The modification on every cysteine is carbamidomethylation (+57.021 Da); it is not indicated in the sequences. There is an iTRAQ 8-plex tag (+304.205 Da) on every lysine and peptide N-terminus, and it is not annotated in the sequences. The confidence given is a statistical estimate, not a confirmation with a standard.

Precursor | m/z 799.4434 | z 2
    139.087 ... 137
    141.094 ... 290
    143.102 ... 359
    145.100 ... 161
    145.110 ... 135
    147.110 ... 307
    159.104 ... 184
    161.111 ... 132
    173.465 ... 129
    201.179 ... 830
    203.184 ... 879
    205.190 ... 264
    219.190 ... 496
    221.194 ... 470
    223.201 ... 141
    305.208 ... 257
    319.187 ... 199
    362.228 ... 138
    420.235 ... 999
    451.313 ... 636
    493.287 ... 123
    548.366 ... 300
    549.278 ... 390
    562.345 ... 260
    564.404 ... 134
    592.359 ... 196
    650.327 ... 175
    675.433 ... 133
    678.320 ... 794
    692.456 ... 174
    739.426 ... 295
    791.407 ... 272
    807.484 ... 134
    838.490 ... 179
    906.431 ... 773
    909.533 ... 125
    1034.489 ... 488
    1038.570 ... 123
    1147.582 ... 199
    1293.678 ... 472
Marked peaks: 420.235 b1, 451.313 y1, 549.278 b2, 564.404 y2, 650.327 a3, 675.433 y3-NH3, 678.320 b3, 692.456 y3, 791.407 b4, 807.484 y4, 906.431 b5, 1034.489 b6, 1147.582 b7
Peptide call: DEEIDQLK (prob. 0.99)
Modifications: only the fixed ones
Elemental formula: C55[13C]14H116N16[15N]2O24
Calculated mass: 1596.8820 Da
Neutral mass: 1596.872 Da
Residues whose order the peaks leave open: none

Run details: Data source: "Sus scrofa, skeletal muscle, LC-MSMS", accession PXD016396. Derived from Sus scrofa domesticus. Recorded for this sample: run type: fraction series; strain: Duroc x Landrace x Large White crossbred; material: longissimus dorsi skeletal muscle; multiplexed diets: control (1.31% lysine), lysine deficiency (0.83% lysine), lysine rescue, pooled reference; fraction: 14. Enzyme used for proteolysis: trypsin. Instrument: Orbitrap Fusion, HCD.